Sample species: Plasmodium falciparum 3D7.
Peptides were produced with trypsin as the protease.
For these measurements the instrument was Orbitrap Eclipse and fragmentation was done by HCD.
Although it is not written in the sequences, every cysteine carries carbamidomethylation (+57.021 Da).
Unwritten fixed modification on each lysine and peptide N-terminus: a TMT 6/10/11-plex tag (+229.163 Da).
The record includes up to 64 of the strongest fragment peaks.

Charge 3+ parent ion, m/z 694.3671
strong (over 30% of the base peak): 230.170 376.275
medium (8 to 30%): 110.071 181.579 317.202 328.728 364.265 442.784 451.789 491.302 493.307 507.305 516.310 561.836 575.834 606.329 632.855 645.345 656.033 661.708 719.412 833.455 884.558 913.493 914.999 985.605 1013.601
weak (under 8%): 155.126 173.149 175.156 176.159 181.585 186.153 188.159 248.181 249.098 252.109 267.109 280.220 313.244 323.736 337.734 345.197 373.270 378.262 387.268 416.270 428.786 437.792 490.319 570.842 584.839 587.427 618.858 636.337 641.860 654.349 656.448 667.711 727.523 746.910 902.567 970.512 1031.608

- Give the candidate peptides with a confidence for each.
  KS(+79.97)VEEHNIDDK
Conf.: 99%
Other candidates: n/a

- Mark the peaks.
  110.071 Imm-H | 230.170 intact tag | 249.098 internal EH-H2O | 252.109 internal HN | 267.109 internal EH | 328.728 b_2-H3PO4++ | 376.275 y_1 | 378.262 b_3-H3PO4++ | 442.784 b_4-H3PO4++ | 491.302 y_2 | 507.305 b_5-H3PO4++ | 575.834 b_6-H3PO4++ | 587.427 b_1 | 606.329 y_3 | 632.855 b_7-H3PO4++ | 656.448 b_2-H3PO4 | 661.708 precursor-H3PO4+++ | 719.412 y_4 | 746.910 b_9-H3PO4++ | 833.455 y_5 | 884.558 b_4-H3PO4 | 970.512 y_6 | 1013.601 b_5-H3PO4

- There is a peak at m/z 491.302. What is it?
  m/z 491.302 is assigned as y_2, that is, the last 2 residues (DK), charge 1+.